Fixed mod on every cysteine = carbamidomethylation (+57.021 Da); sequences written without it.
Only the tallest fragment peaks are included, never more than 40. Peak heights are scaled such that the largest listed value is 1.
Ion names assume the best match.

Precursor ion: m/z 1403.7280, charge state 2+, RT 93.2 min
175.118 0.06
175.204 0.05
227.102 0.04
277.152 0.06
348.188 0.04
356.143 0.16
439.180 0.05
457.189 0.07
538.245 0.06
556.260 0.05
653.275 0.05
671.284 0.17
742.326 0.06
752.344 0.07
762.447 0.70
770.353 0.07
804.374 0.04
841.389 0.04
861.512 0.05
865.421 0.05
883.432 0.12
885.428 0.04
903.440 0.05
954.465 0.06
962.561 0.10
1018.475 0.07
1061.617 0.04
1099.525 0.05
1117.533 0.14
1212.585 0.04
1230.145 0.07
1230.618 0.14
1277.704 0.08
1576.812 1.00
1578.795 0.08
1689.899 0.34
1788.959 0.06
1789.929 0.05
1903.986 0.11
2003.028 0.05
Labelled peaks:
175.118 y1 +R
762.447 y6
861.512 y7 +V
962.561 y8 +T
1061.617 y9 +V
1277.704 y11 +SE
1576.812 y14 +PSD
1689.899 y15 +L
1788.959 y16 +V
1903.986 y17 +D
277.152 b2 +IY
348.188 b3 +A
804.374 b7
903.440 b8 +V
1018.475 b9 +D
1117.533 b10 +V
1230.618 b11 +L
885.428 b8-H2O
1099.525 b10-H2O
227.102 internal-PE
356.143 internal-PEE
457.189 internal-PEET
556.260 internal-PEETV
671.284 internal-PEETVD
Peptide: IYAPEETVDVLPSDSEVTVPTYILR
Match probability: 99%
PTMs: none; Mass error: +3.2 ppm; Backbone bonds with an ion: 13 of 24; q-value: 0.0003; Precursor neutral mass: 2805.441 Da; Order taken from the database: I1-Y2, P4-T7, P12-D14, S15-E16, P20-L24

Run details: Species sampled: Marchantia polymorpha. Sample conditions: run type: fraction series; material: thallus with rhizoids; pooled conditions: Tak-1, Tak-2, Mpfer-1, Mpmri-1; extract: strong cation exchange fractionation; fraction: SCX fraction 5. Proteins were digested with trypsin. Spectra from Q Exactive Plus, fragmentation method HCD.